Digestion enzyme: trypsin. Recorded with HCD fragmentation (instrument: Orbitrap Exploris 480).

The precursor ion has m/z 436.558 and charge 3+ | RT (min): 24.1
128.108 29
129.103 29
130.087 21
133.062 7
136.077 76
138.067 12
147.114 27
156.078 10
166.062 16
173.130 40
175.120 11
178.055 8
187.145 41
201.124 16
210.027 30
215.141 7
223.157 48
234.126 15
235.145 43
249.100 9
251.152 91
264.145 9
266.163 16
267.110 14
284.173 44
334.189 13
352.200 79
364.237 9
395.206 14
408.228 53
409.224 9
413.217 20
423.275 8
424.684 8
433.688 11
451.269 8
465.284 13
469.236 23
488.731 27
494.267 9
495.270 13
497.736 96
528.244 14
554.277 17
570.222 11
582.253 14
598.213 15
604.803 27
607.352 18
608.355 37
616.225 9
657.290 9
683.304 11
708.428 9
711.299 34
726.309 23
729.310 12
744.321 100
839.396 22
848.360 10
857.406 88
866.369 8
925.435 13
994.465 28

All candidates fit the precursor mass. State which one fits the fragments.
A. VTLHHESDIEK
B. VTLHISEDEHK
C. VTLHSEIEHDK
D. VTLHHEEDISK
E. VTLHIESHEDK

B, which is VTLHISEDEHK. The b and y ions that match come to 8 for A, 13 for B, 9 for C, 8 for D and 10 for E.

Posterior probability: 99%
Peak annotations: y1-H2O at 129.103, y1-NH3 at 130.087, y1 at 147.114, a2 at 173.130, b2 at 201.124, y2-H2O at 266.163, y2 at 284.173, int TLH-H2O at 334.189, int TLH at 352.200, int LHI at 364.237, y3-H2O at 395.206, y3 at 413.217, a4 at 423.275, b4 at 451.269, int TLHI at 465.284, y8-H2O^2 at 488.731, y8^2 at 497.736, y4 at 528.244, y9^2 at 554.277, y10^2 at 604.803, y5 at 657.290, y6-H2O at 726.309, y6 at 744.321, y7-H2O at 839.396, y7 at 857.406, y8 at 994.465